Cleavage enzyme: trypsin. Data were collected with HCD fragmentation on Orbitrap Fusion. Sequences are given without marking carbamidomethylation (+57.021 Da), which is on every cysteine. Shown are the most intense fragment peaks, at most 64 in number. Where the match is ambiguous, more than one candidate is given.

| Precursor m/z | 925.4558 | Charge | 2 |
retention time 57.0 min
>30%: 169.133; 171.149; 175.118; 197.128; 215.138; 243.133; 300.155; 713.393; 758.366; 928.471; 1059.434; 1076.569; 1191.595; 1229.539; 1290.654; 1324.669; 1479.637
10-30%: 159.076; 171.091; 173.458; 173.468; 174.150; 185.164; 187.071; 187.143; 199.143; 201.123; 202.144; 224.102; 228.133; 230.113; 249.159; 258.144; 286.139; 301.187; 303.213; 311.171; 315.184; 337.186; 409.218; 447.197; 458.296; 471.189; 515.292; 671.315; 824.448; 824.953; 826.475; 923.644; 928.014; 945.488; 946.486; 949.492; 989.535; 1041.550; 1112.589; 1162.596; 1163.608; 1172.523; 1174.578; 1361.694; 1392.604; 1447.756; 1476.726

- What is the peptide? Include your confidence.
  {"ELMDAVDSYIPTPDRK": "99%"}

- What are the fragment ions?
    215.14 a2
  243.13 b2
  286.14 int DAV
  303.21 y2
  471.19 b4-H2O
  515.29 y4
  713.39 y6
  826.48 y7
  989.54 y8
  1076.57 y9
  1174.58 y10-NH3
  1191.60 y10
  1290.65 y11
  1361.69 y12
  1476.73 y13

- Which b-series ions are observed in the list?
  b2.

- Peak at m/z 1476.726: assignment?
  Identity of m/z 1476.726: y13 - the last 13 residues (DAVDSYIPTPDRK), charge 1+.

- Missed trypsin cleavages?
  The chain stayed uncut after R15, which makes 1.

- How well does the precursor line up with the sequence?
  Error +2.3 ppm vs. calculated m/z 925.4537.